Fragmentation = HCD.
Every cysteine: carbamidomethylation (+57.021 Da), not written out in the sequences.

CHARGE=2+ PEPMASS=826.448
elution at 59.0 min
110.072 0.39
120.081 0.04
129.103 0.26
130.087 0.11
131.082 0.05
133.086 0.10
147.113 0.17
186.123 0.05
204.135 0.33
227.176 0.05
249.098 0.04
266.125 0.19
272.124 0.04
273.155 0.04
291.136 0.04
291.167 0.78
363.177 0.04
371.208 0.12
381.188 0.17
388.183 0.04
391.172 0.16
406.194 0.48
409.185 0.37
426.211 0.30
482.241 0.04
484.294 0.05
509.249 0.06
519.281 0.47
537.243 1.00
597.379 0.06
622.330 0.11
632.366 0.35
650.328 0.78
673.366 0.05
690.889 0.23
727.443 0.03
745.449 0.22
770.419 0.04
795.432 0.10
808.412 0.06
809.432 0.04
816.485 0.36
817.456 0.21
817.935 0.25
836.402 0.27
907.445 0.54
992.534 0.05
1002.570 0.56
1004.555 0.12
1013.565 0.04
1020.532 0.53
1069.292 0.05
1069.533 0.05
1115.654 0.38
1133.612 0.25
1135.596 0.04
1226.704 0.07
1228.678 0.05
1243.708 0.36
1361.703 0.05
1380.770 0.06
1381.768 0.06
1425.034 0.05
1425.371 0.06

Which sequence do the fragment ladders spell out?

The precursor sits at m/z 826.448 with charge 2+, so the neutral mass is 1650.881 Da.

Beginning at water plus a proton (19.018), read the y ions from the C-terminus:
y1 147.113: +128.095 = K
y2 204.135: +57.022 = G
y3 291.167: +87.032 = S
y4 406.194: +115.027 = D
y5 519.281: +113.087 = L/I
y6 632.366: +113.085 = L/I
y7 745.449: +113.083 = L/I
y8 816.485: +71.036 = A
y9 1002.570: +186.085 = W
y10 1115.654: +113.084 = L/I
y11 1243.708: +128.054 = Q
y12 1380.770: +137.062 = H
The last y ion falls 271.12 short of MH+, which corresponds to tentatively D + R, order unknown

For the b series, read from the N-terminus and start from a proton (1.007):
b? 272.124: +271.117 = tentatively D + R, order unknown
b? 409.185: +137.061 = H
b? 537.243: +128.058 = Q
b? 650.328: +113.085 = L/I
b? 836.402: +186.074 = W
b? 907.445: +71.043 = A
b? 1020.532: +113.087 = L/I
b? 1133.612: +113.080 = L/I

The steps fix (271.117 Da)HQLWALLLDSGK, where a mass stands for residues that they leave open. Read L as L or I.

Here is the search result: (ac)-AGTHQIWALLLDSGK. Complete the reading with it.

Gap 271.117 -> (ac)-AGT (271.117)
Calculated mass 1650.873 Da; observed 1650.881 Da.

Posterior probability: 99%
Assignments:
  110.072 imm H
  129.103 y1-H2O
  130.087 y1-NH3
  147.113 y1
  186.123 y2-H2O
  204.135 y2
  227.176 internal LL
  266.125 internal HQ
  272.124 b3
  273.155 y3-H2O
  291.167 y3
  371.208 internal IWA
  381.188 a4
  388.183 y4-H2O
  391.172 b4-H2O
  406.194 y4
  409.185 b4
  484.294 internal IWAL
  509.249 a5
  519.281 y5
  537.243 b5
  622.330 a6
  632.366 y6
  650.328 b6
  690.889 y12^2
  727.443 y7-H2O
  745.449 y7
  808.412 a7
  816.485 y8
  817.935 precursor-NH3^2
  836.402 b7
  907.445 b8
  992.534 a9
  1002.570 y9
  1020.532 b9
  1115.654 y10
  1133.612 b10
  1228.678 b11-H2O
  1243.708 y11
  1380.770 y12
  1381.768 y12 M+1